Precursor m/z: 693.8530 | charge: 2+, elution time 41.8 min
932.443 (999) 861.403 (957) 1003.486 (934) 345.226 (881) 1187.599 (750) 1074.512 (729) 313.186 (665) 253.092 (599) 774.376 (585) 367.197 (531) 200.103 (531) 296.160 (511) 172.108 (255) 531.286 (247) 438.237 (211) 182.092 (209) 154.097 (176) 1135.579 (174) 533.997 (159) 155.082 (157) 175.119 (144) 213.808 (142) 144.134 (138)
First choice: QALAAASGADADGIR
Match probability: 0.99
Molecular formula: C56H95N19O22 | Theoretical neutral mass: 1385.6899 Da | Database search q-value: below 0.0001 | Observed mass: 1385.691 Da | Stretches of unproven order: Q1-A2, G8-D10, A11-D12, G13-I14
Identified fragments:
- 172.108: a2
- 175.119: y1
- 182.092: b2-H2O
- 200.103: b2
- 296.160: b3-NH3
- 313.186: b3
- 345.226: y3
- 367.197: b4-NH3
- 438.237: b5-NH3
- 531.286: y5
- 774.376: y8
- 861.403: y9
- 932.443: y10
- 1003.486: y11
- 1074.512: y12
- 1187.599: y13

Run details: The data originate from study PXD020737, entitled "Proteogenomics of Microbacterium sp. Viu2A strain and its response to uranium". The biological material was derived from Microbacterium sp. Cleaved with trypsin. Mass spectrometer used: Q Exactive HF.